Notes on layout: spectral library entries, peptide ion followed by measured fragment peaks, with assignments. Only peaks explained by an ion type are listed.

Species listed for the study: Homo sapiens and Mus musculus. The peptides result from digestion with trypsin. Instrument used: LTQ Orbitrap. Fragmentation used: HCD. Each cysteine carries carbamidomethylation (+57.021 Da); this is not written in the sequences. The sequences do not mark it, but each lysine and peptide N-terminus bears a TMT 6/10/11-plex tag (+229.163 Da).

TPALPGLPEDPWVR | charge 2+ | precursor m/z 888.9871
141.1020 | 3.48 <int. PA-28>
155.0813 | 6.56 <int. PG>
158.0922 | 3.55 <y1-17>
159.0914 | 3.49 <immonium W>
169.0968 | 7.87 <int. PA>
175.1185 | 20.96 <y1>
183.1488 | 4.49 <int. LP-28>
199.1072 | 2.28 <int. PE-28>
211.1434 | 4.92 <int. LP>
227.1022 | 2.65 <int. PE>
230.1697 | 61.18 <tag ion>
256.1438 | 7.33 <int. PW-28>
257.1602 | 3.73 <y2-17>
268.1649 | 4.50 <int. LPG>
274.1868 | 3.44 <y2>
282.1806 | 3.18 <int. PAL>
284.1387 | 18.41 <int. PW>
286.1542 | 2.41 <int. WV>
303.2225 | 19.59 <a1>
331.2173 | 27.51 <b1>
342.1289 | 13.21 <int. PED>
383.2070 | 4.86 <int. PWV>
443.2390 | 2.82 <y3-17>
471.3117 | 9.30 <a3>
499.3066 | 21.14 <b3>
540.2914 | 11.08 <y4-17>
557.3177 | 100.00 <y4>
584.3958 | 8.14 <a4>
609.2853 | 4.29 <int. PGLPED>
612.3899 | 11.54 <b4>
766.4634 | 3.54 <b6>
851.5513 | 2.28 <a7>
879.5483 | 2.90 <b7>
898.4370 | 2.08 <y7>
1165.5945 | 5.61 <y10>
Confidence: 0.90

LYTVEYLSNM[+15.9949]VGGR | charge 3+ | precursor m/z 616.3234
136.0755 | 70.62 <immonium Y>
175.1187 | 12.33 <y1>
230.1698 | 67.86 <tag ion>
289.1613 | 19.18 <y3>
343.2541 | 23.19 <b1>
388.2303 | 15.02 <y4>
506.3170 | 23.28 <b2>
585.3097 | 15.78 <y6-64>
589.3541 | 17.90 <b3-18>
607.3644 | 51.10 <b3>
649.3076 | 7.64 <y6>
672.3412 | 62.02 <y7-64>
678.4376 | 7.64 <a4>
688.4217 | 10.06 <b4-18>
706.4327 | 36.52 <b4>
736.3396 | 26.87 <y7>
785.4246 | 18.47 <y8-64>
807.4813 | 11.00 <a5>
835.4751 | 100.00 <b5>
948.4875 | 13.57 <y9-64>
998.5378 | 20.23 <b6>
Confidence: 0.99

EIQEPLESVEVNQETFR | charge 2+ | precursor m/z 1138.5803
120.0806 | 4.36 <immonium F>
158.0920 | 5.06 <y1-17>
175.1185 | 17.79 <y1>
183.1488 | 7.67 <int. PL-28>
211.1437 | 8.72 <int. PL>
230.1698 | 49.51 <tag ion>
243.1084 | 5.89 <int. NQ>
258.1080 | 4.95 <int. QE>
298.1389 | 3.10 <int. ESV-18>
305.1603 | 5.16 <y2-17>
316.1501 | 4.19 <int. ESV>
322.1871 | 4.77 <y2>
331.2173 | 40.26 <a1>
340.1862 | 12.77 <int. EPL>
359.2123 | 100.00 <b1>
372.1509 | 3.12 <int. NQE>
423.2343 | 10.83 <y3>
427.2183 | 5.62 <int. PLES>
444.3013 | 21.20 <a2>
472.2961 | 39.36 <b2>
552.2763 | 3.41 <y4>
572.3593 | 13.62 <a3>
600.3541 | 49.73 <b3>
655.3279 | 5.11 <int. PLESVE>
680.3344 | 4.09 <y5>
701.4013 | 19.46 <a4>
729.3964 | 42.70 <b4>
777.3506 | 6.20 <y6-17>
794.3764 | 6.27 <y6>
826.4500 | 5.19 <b5>
893.4452 | 13.83 <y7>
911.5376 | 3.74 <a6>
939.5334 | 6.29 <b6>
1022.4879 | 4.33 <y8>
1023.4894 | 5.04 <y8 iso1>
1068.5745 | 5.69 <b7>
1155.6063 | 4.07 <b8>
1156.6083 | 4.29 <b8 iso1>
1208.5864 | 12.30 <y10>
1209.5889 | 16.22 <y10 iso1>
1337.6270 | 4.74 <y11>
1338.6295 | 6.88 <y11 iso1>
1530.7512 | 5.39 <y13-17>
1547.7629 | 16.59 <y13>
Confidence: 0.99